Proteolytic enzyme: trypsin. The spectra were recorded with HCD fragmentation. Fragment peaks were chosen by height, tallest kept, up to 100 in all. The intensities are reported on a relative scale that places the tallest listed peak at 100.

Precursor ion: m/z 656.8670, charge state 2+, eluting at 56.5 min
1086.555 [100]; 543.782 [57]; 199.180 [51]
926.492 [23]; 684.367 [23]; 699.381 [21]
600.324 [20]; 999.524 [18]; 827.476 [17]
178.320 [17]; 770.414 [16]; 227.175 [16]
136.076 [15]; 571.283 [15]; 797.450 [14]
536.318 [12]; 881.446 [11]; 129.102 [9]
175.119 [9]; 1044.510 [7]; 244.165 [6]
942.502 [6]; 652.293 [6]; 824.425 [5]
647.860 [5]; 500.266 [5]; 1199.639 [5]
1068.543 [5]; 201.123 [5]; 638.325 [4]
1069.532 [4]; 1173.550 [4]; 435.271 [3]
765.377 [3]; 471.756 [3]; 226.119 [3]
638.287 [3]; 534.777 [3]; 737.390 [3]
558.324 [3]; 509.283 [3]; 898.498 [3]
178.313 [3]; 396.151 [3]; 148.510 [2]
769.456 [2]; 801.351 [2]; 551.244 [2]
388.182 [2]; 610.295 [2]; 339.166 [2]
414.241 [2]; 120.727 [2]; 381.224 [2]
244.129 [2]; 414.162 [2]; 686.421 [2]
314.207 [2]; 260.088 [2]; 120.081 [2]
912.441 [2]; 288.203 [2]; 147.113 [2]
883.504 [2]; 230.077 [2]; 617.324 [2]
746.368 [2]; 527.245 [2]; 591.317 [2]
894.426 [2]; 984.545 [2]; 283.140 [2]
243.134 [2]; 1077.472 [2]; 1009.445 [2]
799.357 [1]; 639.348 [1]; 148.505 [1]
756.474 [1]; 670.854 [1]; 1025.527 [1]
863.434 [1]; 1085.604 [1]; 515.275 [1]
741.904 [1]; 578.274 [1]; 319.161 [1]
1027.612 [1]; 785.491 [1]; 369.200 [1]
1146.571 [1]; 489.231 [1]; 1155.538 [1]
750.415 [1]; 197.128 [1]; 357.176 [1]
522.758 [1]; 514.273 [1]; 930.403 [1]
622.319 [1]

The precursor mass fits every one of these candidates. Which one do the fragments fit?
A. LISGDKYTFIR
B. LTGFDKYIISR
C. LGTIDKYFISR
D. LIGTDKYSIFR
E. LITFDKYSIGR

Choice A, LISGDKYTFIR. Matched b and y ions stand at 18 for A, 3 for B, 4 for C, 9 for D and 6 for E.

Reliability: 0.99
Fragment assignments: 120.081 is Imm-F, 136.076 is Imm-Y, 175.119 is y1, 199.180 is a2, 201.123 is int. IS, 227.175 is b2, 244.129 is int. DK, 260.088 is int. SGD, 288.203 is y2, 314.207 is b3, 388.182 is int. SGDK, 414.241 is y6++, 435.271 is y3, 471.756 is y7++, 500.266 is y8++, 534.777 is y9-H2O++, 536.318 is y4, 543.782 is y9++, 591.317 is y10-H2O++, 600.324 is y10++, 647.860 is precursor-H2O++, 699.381 is y5, 827.476 is y6, 942.502 is y7, 999.524 is y8, 1025.527 is b9, 1068.543 is y9-H2O, 1069.532 is y9-NH3, 1086.555 is y9, 1199.639 is y10